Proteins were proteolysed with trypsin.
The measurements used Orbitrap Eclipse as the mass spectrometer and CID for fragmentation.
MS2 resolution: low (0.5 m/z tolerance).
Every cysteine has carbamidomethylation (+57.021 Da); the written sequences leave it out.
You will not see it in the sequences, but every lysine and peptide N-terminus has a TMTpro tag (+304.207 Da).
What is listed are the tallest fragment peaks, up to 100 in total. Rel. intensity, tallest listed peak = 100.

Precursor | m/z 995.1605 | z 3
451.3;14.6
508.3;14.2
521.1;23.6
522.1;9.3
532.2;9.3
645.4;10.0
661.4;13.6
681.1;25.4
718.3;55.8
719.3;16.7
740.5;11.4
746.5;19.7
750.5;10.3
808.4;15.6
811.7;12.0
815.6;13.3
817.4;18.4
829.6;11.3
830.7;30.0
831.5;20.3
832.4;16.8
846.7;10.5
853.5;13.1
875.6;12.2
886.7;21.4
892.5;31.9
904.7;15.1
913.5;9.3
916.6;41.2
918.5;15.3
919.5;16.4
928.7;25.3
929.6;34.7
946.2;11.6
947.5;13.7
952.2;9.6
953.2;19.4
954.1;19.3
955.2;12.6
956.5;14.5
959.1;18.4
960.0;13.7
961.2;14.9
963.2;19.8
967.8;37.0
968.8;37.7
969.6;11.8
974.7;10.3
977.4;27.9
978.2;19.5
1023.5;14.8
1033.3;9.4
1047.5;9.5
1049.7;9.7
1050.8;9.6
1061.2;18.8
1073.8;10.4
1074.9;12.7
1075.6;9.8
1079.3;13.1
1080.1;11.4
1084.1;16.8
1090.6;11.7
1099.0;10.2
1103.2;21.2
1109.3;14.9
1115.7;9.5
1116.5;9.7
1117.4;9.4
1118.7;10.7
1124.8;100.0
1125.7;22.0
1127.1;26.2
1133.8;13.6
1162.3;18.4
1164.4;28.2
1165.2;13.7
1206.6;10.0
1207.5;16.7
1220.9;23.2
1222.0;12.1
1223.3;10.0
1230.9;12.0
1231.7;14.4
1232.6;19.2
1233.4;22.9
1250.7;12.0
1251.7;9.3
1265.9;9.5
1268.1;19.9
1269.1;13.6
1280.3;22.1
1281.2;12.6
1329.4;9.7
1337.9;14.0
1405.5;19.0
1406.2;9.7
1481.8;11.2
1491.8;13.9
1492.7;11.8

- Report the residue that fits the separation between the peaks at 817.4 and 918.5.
  The interval measures 101.1 and matches threonine (T), residue mass 101.0.

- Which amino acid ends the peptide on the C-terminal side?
  The residue is arginine (R).

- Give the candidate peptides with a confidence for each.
  VNAFNQDITALMQGEETVGEEDIR
Confidence: confident
Also possible: -

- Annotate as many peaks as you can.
  532.2 y4, 661.4 y5, 718.3 y6, 719.3 y6 13C, 817.4 y7, 904.7 b14^2+, 918.5 y8, 968.8 b15^2+, 1047.5 y9, 1084.1 b17^2+, 1124.8 y20^2+, 1133.8 b18^2+, 1162.3 b19^2+, 1206.6 b8, 1233.4 y11 or y22^2+, 1491.8 b11, 1492.7 b11 13C

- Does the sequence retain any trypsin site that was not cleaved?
  It has none.

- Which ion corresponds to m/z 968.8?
  m/z 968.8 represents b15^2+, namely the first 15 residues (VNAFNQDITALMQGE), charge 2+.

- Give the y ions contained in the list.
  y4, y5, y6, y7, y8, y9 and y20.

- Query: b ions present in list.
  b8, b11, b14, b15, b17, b18 and b19.